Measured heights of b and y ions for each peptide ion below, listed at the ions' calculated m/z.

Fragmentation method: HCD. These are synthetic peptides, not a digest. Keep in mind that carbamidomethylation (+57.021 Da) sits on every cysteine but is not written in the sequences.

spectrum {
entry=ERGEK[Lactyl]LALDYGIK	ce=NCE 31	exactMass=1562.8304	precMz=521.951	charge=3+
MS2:
147.11,0.314 <y1+>
260.20,0.089 <y2+>
286.15,0.048 <b2+>
317.22,0.231 <y3+>
336.67,0.393 <b5++>
343.17,0.023 <b3+>
354.70,0.074 <y6++>
390.22,0.013 <y7++>
393.21,0.086 <b6++>
428.73,0.066 <b7++>
446.76,0.003 <y8++>
472.22,0.326 <b4+>
480.28,0.562 <y4+>
595.31,0.675 <y5+>
611.34,0.002 <y10++>
652.83,0.004 <b11++>
672.33,1.000 <b5+>
708.39,0.674 <y6+>
779.43,0.952 <y7+>
785.42,0.372 <b6+>
856.45,0.242 <b7+>
892.51,0.209 <y8+>
969.54,0.004 <b8+>
1084.56,0.014 <b9+>
1092.63,0.005 <y9+>
1278.69,0.004 <y11+>
1304.65,0.019 <b11+>
}

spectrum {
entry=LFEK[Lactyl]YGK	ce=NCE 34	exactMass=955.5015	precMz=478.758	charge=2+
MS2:
147.11,0.214 <y1+>
204.13,0.400 <y2+>
261.16,0.168 <b2+>
284.16,0.035 <y4++>
367.20,1.000 <y3+>
422.22,0.050 <y6++>
567.31,0.556 <y4+>
696.36,0.979 <y5+>
843.42,0.917 <y6+>
}

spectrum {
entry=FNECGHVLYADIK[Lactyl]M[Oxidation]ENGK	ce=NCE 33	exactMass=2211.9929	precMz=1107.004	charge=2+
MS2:
147.11,0.197 <y1+>
204.13,1.000 <y2+>
262.12,0.278 <b2+>
391.16,0.181 <b3+>
560.75,0.209 <b9++>
}

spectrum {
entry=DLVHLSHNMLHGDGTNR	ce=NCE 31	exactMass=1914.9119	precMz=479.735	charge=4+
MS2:
175.12,0.565 <y1+>
195.61,0.018 <y3++>
229.12,0.535 <b2+>
233.13,0.058 <b4++>
268.15,0.006 <b7+++>
281.63,0.014 <y5++>
289.16,0.119 <y2+>
328.19,0.157 <b3+>
334.16,0.024 <y9+++>
378.67,0.279 <y7++>
401.71,0.014 <b7++>
417.86,0.011 <y11+++>
435.21,0.077 <y8++>
447.23,0.380 <y4+>
452.23,0.145 <b12+++>
458.74,0.229 <b8++>
484.57,0.068 <y13+++>
490.57,0.063 <b13+++>
500.74,0.044 <y9++>
524.26,0.184 <b9++>
530.25,0.914 <y14+++>
557.76,0.252 <y10++>
562.26,0.192 <y5+>
563.27,0.405 <y15+++>
578.33,0.123 <b5+>
580.80,0.072 <b10++>
600.97,0.021 <y16+++>
619.28,1.000 <y6+>
626.29,0.082 <y11++>
649.33,0.014 <b11++>
665.36,0.105 <b6+>
669.80,0.362 <y12++>
677.84,0.013 <b12++>
726.34,0.193 <y13++>
756.34,0.374 <y7+>
794.87,0.033 <y14++>
869.42,0.065 <y8+>
1000.46,0.007 <y9+>
1114.51,0.014 <y10+>
1160.59,0.015 <b10+>
}

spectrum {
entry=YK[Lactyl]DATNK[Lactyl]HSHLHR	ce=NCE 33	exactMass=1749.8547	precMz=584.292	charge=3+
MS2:
175.12,0.289 <y1+>
312.18,0.196 <y2+>
364.19,0.125 <b2+>
425.26,0.100 <y3+>
479.21,0.051 <b3+>
493.77,0.078 <y7++>
550.79,0.115 <y8++>
562.32,0.152 <y4+>
601.31,0.192 <y9++>
636.83,0.322 <y10++>
649.35,0.276 <y5+>
694.34,1.000 <y11++>
786.41,0.257 <y6+>
794.40,0.289 <y12++>
986.53,0.077 <y7+>
}